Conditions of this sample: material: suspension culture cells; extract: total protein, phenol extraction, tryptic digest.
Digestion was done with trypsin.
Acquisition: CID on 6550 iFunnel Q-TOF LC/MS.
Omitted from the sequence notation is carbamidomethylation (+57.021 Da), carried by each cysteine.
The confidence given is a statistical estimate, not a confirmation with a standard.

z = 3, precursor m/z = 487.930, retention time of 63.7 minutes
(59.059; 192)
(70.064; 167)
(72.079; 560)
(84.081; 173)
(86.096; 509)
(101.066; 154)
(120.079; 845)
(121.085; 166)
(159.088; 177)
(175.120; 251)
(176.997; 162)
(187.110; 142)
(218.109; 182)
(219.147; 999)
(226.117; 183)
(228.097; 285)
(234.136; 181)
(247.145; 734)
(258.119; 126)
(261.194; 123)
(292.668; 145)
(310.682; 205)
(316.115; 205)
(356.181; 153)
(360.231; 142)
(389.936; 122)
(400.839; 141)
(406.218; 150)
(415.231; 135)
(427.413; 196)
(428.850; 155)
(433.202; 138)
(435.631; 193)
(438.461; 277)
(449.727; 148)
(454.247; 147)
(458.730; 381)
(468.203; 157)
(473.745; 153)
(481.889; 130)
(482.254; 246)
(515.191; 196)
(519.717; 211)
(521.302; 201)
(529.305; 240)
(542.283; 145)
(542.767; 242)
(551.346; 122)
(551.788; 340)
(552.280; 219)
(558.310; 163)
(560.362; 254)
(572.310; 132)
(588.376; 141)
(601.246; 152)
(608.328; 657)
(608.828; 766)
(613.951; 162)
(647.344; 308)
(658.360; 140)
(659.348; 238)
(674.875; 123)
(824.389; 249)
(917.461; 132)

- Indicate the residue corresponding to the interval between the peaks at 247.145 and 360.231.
  That is a gap of 113.086, so it matches leucine or isoleucine (L/I) (residue mass 113.084).

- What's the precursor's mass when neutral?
  1460.768 Da, i.e. (m/z − 1.00728) × 3.

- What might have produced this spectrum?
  {"FVLSVAWSPDGKR": "90%"}

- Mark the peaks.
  {"immonium P": 70.064, "immonium V": 72.079, "immonium K-17": 84.081, "immonium L/I": 86.096, "immonium F": 120.079, "y1": 175.120, "int SV": 187.110, "a2": 219.147, "b2": 247.145, "b3": 360.231, "y8-18(2+)": 449.727, "y8(2+)": 458.730, "p-17(3+)": 482.254, "y10(2+)": 551.788, "y5": 572.310, "y11(2+)": 608.328, "y11(2+)+i": 608.828, "y6": 659.348}

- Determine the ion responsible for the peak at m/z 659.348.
  The peak at m/z 659.348 is the ion y6, which here means the last 6 residues (SPDGKR), charge 1+.

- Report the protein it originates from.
  WD repeat-containing protein 61 (L484_027335, W9QJV4, Morus notabilis), residues 160 to 172.